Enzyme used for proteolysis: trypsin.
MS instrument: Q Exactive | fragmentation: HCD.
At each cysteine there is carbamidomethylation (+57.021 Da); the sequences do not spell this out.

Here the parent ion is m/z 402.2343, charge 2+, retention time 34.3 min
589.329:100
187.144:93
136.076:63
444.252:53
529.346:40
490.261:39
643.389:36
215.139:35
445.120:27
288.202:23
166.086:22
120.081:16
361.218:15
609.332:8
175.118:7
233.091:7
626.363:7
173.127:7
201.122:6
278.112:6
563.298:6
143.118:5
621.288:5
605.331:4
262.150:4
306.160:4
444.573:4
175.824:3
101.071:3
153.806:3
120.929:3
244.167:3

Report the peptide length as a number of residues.
7 residues in total.

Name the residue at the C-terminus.
That is arginine (R).

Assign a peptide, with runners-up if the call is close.
TLVEVSR
Assignment confidence: 99%

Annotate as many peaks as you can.
175.118	y(1)
262.150	y(2)
361.218	y(3)
490.261	y(4)
589.329	y(5)
215.139	b(2)
187.144	a(2)